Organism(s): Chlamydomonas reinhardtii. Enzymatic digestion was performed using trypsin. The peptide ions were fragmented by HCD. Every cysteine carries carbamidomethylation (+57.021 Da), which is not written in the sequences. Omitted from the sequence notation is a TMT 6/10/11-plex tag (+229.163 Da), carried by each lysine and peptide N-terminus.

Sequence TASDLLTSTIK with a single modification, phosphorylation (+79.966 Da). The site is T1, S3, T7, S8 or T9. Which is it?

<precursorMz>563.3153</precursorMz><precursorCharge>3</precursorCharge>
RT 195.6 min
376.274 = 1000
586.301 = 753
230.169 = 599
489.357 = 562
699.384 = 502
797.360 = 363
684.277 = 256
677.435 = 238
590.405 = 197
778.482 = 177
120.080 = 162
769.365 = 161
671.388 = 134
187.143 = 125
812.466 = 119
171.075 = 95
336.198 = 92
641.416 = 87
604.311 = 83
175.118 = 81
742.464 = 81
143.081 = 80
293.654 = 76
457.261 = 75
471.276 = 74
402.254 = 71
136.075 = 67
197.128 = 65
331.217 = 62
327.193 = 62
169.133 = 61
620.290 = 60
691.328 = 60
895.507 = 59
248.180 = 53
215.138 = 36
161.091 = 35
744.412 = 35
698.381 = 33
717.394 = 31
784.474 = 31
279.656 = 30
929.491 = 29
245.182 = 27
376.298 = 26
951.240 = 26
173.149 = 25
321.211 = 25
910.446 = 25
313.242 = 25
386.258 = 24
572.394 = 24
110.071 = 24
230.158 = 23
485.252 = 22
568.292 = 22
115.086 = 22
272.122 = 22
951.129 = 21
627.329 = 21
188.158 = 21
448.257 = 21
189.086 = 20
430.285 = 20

So it is S3: TAS[Phospho]DLLTSTIK. For b1 at 331.217 and b2 at 402.254, S3 gives a match and placement on T1 gives none. Placement on S3 fits b4 at 684.277, y5 at 778.482 and b5 at 797.360; placement on T7 does not. Evidence: y4 at 677.435, b4 at 684.277 and b5 at 797.360. Fits S3. Does not fit S8.

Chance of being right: 99%
Fragment assignments: internal TS-CO 161.091; internal TS-H2O 171.075; internal LT-CO 187.143; internal TS 189.086; internal LT-H2O 197.128; internal LT 215.138; whole tag 230.169; y2++ 245.182; b1 331.217; y1 376.274; b2 402.254; b3-H3PO4 471.276; y2 489.357; y3-H2O 572.394; b4-H3PO4 586.301; y3 590.405; y4 677.435; b4 684.277; b5-H3PO4 699.384; a5 769.365; y5 778.482; b5 797.360; b6-H3PO4 812.466; b6 910.446